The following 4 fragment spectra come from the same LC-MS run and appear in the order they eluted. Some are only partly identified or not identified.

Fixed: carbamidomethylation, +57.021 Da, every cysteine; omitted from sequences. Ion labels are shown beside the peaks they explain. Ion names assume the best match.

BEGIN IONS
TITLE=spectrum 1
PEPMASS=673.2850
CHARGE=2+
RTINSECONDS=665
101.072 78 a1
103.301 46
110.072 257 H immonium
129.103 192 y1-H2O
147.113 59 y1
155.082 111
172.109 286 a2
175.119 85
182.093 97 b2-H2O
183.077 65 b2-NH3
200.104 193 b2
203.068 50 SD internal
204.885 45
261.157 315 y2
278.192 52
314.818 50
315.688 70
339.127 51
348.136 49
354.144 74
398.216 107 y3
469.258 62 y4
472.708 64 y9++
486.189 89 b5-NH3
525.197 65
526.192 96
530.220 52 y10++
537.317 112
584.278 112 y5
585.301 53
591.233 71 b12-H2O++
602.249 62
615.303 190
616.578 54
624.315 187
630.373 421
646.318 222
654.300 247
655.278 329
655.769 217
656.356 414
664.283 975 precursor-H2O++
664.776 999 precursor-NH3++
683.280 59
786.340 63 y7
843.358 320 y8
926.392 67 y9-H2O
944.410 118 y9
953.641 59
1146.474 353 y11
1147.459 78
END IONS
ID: QASDTGSN(deam)DAHNK
Posterior probability: 90%
Precursor mass error: +0.9 ppm

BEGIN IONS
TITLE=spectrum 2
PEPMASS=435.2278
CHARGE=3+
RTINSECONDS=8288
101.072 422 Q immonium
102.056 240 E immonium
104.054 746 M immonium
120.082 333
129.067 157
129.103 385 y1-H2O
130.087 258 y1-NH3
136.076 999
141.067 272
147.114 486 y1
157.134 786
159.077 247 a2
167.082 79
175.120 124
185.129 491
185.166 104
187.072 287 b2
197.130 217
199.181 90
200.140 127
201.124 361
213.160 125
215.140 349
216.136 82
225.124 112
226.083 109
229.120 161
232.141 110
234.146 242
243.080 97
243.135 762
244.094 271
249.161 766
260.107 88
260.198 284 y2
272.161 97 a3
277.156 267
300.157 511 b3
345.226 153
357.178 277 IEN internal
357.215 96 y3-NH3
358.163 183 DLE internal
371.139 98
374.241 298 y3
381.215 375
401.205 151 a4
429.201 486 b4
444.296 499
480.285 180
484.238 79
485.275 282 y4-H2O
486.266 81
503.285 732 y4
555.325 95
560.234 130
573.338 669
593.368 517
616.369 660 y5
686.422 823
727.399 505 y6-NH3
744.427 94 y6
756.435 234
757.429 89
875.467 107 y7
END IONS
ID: ADLEMQIENLK
Posterior probability: 99%
Precursor mass error: +9.7 ppm

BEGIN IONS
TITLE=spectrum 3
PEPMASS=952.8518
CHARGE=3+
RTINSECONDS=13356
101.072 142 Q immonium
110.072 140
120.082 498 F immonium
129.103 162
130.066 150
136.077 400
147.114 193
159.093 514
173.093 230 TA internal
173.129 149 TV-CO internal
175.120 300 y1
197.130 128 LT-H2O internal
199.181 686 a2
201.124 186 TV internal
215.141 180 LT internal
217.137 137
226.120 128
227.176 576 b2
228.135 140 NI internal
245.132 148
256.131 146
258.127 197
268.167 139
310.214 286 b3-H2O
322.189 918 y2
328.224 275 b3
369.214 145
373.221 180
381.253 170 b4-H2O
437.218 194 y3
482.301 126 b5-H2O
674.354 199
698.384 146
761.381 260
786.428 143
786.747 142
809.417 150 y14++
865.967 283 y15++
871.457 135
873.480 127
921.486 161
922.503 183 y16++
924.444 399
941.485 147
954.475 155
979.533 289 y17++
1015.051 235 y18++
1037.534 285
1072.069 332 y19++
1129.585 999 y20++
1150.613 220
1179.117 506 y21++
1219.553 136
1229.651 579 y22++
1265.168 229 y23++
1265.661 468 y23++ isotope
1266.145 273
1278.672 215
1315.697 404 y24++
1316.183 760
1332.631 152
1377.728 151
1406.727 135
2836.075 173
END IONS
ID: ILTATVDNANILLQIDNARLAADDFR
Posterior probability: 99%
Precursor mass error: +6.8 ppm

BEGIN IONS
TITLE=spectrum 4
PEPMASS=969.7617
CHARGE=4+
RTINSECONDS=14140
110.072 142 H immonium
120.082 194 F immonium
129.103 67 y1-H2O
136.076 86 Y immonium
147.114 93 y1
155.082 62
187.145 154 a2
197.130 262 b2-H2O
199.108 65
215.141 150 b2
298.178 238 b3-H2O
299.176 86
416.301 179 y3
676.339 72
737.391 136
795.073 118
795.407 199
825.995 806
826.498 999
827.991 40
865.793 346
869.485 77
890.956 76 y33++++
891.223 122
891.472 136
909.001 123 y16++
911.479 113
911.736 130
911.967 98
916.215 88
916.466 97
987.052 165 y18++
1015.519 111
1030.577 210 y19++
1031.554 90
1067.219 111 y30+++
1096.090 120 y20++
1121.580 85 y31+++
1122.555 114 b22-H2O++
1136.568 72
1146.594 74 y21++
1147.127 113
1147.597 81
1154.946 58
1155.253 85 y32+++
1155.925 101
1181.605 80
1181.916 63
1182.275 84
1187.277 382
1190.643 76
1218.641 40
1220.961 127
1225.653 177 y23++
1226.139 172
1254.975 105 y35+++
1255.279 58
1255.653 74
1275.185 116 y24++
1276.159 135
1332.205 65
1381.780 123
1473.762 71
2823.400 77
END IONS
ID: LTTPTYGDLN(deam)HLVSATMSGVTTSLRFPGQLNADLRK
Posterior probability: 70%
Not ruled out: LTTPTYGDLNHLVSATMSGVTTSLRFPGQLNADLRK selected as M+1, probability 15%
The extra dalton could be deamidation or an isotope peak.

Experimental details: In terms of species, the sample is from Homo sapiens. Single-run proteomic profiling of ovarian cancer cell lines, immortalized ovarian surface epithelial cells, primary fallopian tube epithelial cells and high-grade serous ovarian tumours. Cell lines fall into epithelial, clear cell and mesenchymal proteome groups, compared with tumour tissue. Recorded for this sample: material: cell line; clinical group: cervical cancer; strain: ME180. Proteins were digested with trypsin. Tandem mass spectra were obtained by HCD.